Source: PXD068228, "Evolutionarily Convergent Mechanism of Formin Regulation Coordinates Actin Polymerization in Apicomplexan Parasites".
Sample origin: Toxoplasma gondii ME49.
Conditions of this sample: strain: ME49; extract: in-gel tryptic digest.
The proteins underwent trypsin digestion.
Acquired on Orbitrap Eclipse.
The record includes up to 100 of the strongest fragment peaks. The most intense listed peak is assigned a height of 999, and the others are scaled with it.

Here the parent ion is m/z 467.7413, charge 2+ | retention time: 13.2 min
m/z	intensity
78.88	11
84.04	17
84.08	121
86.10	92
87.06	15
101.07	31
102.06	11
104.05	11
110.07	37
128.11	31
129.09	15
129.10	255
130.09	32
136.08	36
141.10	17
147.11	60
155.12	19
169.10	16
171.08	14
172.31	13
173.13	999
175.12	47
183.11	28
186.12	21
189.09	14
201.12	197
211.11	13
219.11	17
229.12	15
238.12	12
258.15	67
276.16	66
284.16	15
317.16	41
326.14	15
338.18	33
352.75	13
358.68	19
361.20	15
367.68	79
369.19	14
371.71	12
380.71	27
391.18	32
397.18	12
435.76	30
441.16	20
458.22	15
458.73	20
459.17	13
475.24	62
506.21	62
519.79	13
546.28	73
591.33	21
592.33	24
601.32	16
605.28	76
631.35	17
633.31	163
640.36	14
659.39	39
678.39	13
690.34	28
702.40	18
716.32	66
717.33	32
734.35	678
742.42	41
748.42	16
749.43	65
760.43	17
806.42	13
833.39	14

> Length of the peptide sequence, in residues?
8 residues.

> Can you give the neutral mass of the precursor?
By the relation M = (m/z − 1.00728) × 2, M is 933.468 Da.

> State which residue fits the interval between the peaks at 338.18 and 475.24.
The match is histidine (H): gap 137.06, residue mass 137.06.

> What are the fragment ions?
173.13 a2; 201.12 b2; 633.31 y5; 86.10 immonium L/I; 367.68 y6++; 546.28 y4; 475.24 y3; 175.12 y1; 317.16 y5++; 110.07 immonium H; 136.08 immonium Y; 338.18 y2; 717.33 y6-NH3; 183.11 b2-H2O; 458.73 precursor-H2O++; 358.68 y6-H2O++; 284.16 b3-H2O; 458.22 y3-NH3; 171.08 internal-TS-H2O; 189.09 internal-TS; 397.18 internal-TSAH

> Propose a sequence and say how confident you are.
SITSAHYR [confident, 99%]
Probably mixed in: TVEVDDEK [z=2] - 147.11 y1; 276.16 y2; 391.18 y3; 506.21 y4; 605.28 y5; 833.39 y7